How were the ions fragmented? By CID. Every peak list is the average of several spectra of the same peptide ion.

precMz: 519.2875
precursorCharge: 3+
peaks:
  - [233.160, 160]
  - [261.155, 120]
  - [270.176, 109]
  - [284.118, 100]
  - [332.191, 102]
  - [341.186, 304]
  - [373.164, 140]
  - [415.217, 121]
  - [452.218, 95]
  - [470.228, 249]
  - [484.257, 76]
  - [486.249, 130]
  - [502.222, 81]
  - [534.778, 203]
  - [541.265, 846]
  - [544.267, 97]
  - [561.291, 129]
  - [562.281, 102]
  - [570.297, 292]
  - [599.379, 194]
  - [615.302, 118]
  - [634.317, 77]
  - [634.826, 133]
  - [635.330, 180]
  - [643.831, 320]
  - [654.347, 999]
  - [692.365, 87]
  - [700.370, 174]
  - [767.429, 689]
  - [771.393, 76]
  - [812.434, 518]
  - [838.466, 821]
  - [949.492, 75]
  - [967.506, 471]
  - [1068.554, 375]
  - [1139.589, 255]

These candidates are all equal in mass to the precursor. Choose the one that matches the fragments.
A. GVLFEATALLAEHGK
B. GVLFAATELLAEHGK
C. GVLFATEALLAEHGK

It is C, GVLFATEALLAEHGK. Match counts for b and y ions: 11 for A, 12 for B and 15 for C.

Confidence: 0.99
Peak assignments: {"233.160": "internal LF-CO", "261.155": "internal LF", "270.176": "b3", "332.191": "internal LFA", "341.186": "y3", "373.164": "internal ATEA", "415.217": "internal TEAL", "452.218": "y4-H2O", "470.228": "y4", "484.257": "y9²⁺", "534.778": "y10²⁺", "541.265": "y5", "561.291": "y11-H2O²⁺", "570.297": "y11²⁺", "634.826": "y12-H2O²⁺", "635.330": "y12-H2O²⁺ M+1", "643.831": "y12²⁺", "654.347": "y6", "700.370": "y13²⁺", "767.429": "y7", "771.393": "b8-H2O", "838.466": "y8", "949.492": "y9-H2O", "967.506": "y9", "1068.554": "y10", "1139.589": "y11"}